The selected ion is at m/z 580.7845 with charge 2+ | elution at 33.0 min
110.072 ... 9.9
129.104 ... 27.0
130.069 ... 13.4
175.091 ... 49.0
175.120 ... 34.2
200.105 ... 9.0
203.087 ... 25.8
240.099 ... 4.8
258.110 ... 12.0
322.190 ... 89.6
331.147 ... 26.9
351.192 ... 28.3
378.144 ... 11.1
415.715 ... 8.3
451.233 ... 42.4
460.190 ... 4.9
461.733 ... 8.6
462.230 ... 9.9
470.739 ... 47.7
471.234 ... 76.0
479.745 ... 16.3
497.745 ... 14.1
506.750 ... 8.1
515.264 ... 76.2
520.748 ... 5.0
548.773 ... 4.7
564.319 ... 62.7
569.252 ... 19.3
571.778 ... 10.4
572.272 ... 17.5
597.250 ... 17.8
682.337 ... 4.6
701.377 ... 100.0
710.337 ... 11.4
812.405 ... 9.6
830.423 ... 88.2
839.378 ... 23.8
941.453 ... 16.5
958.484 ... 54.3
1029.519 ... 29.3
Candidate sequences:
#1 MAQEHLEFR (confident, 99%)
Precursor mass error: +8.6 ppm | Share of listed intensity explained: 92% | Source protein: tRNA (guanine(10)-N(2))-methyltransferase TRMT11 (TRMT11, Q7Z4G4) | Position in protein: 14-22 | Species: Homo sapiens | Measured neutral mass: 1159.554 Da
Fragment assignments: 110.072 [immonium H], 175.091 [a2], 175.120 [y1], 200.105 [int(AQ)], 203.087 [b2], 240.099 [int(QE-H2O)], 258.110 [int(QE)], 322.190 [y2], 331.147 [b3], 351.192 [y5++], 415.715 [y6++], 451.233 [y3], 460.190 [b4], 470.739 [y7-H2O++], 471.234 [y7-NH3++], 479.745 [y7++], 506.750 [y8-NH3++], 515.264 [y8++], 564.319 [y4], 569.252 [a5], 571.778 [precursor-H2O++], 572.272 [precursor-NH3++], 597.250 [b5], 682.337 [a6], 701.377 [y5], 710.337 [b6], 812.405 [y6-H2O], 830.423 [y6], 839.378 [b7], 941.453 [y7-NH3], 958.484 [y7], 1029.519 [y8]

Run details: The sample under study is from Homo sapiens. Dissociation method: HCD.